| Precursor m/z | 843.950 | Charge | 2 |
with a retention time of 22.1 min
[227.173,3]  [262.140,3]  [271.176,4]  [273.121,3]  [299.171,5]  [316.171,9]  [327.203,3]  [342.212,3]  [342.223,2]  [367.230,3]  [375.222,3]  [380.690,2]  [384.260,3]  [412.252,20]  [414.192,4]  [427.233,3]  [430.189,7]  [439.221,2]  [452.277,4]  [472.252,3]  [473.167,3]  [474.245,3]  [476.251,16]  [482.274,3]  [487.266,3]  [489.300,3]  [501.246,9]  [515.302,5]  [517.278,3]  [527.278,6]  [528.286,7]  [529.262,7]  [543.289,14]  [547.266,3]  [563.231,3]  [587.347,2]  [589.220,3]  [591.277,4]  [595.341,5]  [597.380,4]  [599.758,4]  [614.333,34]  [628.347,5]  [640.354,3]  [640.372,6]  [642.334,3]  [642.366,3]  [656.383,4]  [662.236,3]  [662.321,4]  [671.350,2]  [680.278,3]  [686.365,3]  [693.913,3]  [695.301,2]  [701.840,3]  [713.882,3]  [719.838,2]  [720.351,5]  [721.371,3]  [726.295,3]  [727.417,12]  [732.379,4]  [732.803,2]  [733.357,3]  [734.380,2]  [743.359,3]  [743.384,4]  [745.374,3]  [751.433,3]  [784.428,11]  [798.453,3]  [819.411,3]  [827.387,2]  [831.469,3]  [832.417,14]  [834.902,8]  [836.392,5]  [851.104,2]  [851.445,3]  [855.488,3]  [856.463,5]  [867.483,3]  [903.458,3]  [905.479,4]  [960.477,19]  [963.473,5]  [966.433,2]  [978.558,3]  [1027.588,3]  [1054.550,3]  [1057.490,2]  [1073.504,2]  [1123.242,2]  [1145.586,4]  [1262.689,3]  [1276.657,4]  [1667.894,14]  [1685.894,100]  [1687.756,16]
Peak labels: y4 (476.251); y5 (591.277); y6 (662.321); y7 (733.357); y8 (832.417); y9 (903.458); y10 (960.477); b4 (299.171); b5 (412.252); b6 (543.289); b7 (614.333); b8 (727.417); b9 (784.428); b10 (855.488); y11-18^2+ (528.286); y14-17^2+ (686.365); y15-18^2+ (721.371); a4 (271.176); a5 (384.260); a6 (515.302)
Top hit: AGVAIMALGAVAADPTMK
Posterior probability: 0.99
Modified residues: none
Formula: C73H127N19O22S2
Calculated monoisotopic mass: 1685.8844 Da
Cleavages seen: 11 of 17
Protein's organism: Saccharomyces cerevisiae
Neutral mass: 1685.885 Da

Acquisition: The biological material was derived from Saccharomyces cerevisiae. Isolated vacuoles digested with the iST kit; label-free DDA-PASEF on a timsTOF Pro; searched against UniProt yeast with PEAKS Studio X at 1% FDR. The sample: strain: BY4741; material: isolated vacuoles; genotype: vps35 deletion; time: stationary phase. Proteolysis: trypsin. Instrument: timsTOF Pro.